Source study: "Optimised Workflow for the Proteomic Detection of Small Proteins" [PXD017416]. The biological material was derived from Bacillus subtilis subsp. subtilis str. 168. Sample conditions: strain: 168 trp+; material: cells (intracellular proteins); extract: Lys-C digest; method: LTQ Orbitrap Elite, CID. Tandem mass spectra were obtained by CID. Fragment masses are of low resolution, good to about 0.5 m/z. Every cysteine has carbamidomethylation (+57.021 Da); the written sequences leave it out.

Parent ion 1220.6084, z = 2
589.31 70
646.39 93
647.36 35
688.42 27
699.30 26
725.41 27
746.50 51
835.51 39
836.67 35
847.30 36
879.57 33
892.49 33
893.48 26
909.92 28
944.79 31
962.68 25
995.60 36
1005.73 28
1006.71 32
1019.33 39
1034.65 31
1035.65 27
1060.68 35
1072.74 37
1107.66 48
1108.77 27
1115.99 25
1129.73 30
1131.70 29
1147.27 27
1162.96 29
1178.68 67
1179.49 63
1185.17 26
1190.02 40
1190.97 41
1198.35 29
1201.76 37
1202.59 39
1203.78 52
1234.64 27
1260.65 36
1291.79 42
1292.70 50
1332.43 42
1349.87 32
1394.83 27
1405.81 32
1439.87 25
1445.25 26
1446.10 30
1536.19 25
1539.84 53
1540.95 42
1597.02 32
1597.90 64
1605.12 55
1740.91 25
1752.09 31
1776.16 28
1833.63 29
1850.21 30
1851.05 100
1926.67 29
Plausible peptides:
- LAQAVMYGAEIIAIDGN[+0.9840]FDDALK with an M+1 precursor | uncertain, 55%
- another sequence or form | uncertain, 45%
Precursor neutral mass: 2439.202 Da (M+1 peak)
Fragment annotation:
589.31 70 unassigned
646.39 93 unassigned
647.36 35 unassigned
688.42 27 unassigned
699.30 26 unassigned
725.41 27 unassigned
746.50 51 unassigned
835.51 39 unassigned
836.67 35 unassigned
847.30 36 unassigned
879.57 33 unassigned
892.49 33 unassigned
893.48 26 unassigned
909.92 28 unassigned
944.79 31 unassigned
962.68 25 unassigned
995.60 36 y9
1005.73 28 unassigned
1006.71 32 unassigned
1019.33 39 unassigned
1034.65 31 b10
1035.65 27 unassigned
1060.68 35 unassigned
1072.74 37 unassigned
1107.66 48 unassigned
1108.77 27 unassigned
1115.99 25 unassigned
1129.73 30 b11-H2O
1131.70 29 unassigned
1147.27 27 unassigned
1162.96 29 unassigned
1178.68 67 unassigned
1179.49 63 unassigned
1185.17 26 unassigned
1190.02 40 unassigned
1190.97 41 unassigned
1198.35 29 unassigned
1201.76 37 unassigned
1202.59 39 unassigned
1203.78 52 unassigned
1234.64 27 unassigned
1260.65 36 b12
1291.79 42 unassigned
1292.70 50 y12
1332.43 42 unassigned
1349.87 32 unassigned
1394.83 27 unassigned
1405.81 32 y13
1439.87 25 unassigned
1445.25 26 unassigned
1446.10 30 unassigned
1536.19 25 unassigned
1539.84 53 unassigned
1540.95 42 unassigned
1597.02 32 unassigned
1597.90 64 unassigned
1605.12 55 unassigned
1740.91 25 unassigned
1752.09 31 unassigned
1776.16 28 unassigned
1833.63 29 unassigned
1850.21 30 unassigned
1851.05 100 unassigned
1926.67 29 unassigned